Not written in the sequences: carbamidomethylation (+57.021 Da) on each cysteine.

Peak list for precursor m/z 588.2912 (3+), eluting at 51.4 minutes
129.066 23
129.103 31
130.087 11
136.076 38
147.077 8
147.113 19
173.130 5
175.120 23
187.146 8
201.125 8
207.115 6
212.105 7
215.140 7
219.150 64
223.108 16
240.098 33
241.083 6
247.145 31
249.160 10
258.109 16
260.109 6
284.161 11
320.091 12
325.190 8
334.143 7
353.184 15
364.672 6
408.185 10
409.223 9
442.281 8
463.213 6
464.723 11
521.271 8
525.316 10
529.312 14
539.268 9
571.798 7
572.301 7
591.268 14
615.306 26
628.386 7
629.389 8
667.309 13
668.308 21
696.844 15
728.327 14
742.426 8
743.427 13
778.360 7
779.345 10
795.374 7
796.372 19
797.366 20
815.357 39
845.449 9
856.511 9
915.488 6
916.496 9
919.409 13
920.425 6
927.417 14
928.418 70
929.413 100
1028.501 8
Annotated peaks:
- Y immonium, 136.08
- y1, 175.12
- b2-H2O, 240.10
- b2-NH3, 241.08
- b2, 258.11
- b3-H2O, 353.18
- y5²⁺, 364.67
- y6²⁺, 408.19
- y3, 463.21
- y7²⁺, 464.72
- y8²⁺, 521.27
- y9²⁺, 571.80
- y9²⁺ M+1, 572.30
- y4, 591.27
- y10²⁺, 615.31
- y11²⁺, 696.84
- y5, 728.33
- y6, 815.36
Putative peptide: EQLYSTILSHQCQR
Estimated probability: 0.99
Theoretical neutral mass: 1761.8468 Da | Share of listed intensity explained: 29% | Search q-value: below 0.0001 | Source protein: G-protein-signaling modulator 3 (GPSM3, Q9Y4H4) | Location: 105-118 | Species: Homo sapiens | Neutral mass: 1761.852 Da | Residues whose order the peaks leave open: E1-Q2, C12-Q13

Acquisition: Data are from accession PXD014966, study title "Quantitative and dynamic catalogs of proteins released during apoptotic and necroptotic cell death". Taxonomy: Homo sapiens. The sample was digested using trypsin. Fragmentation mode: HCD.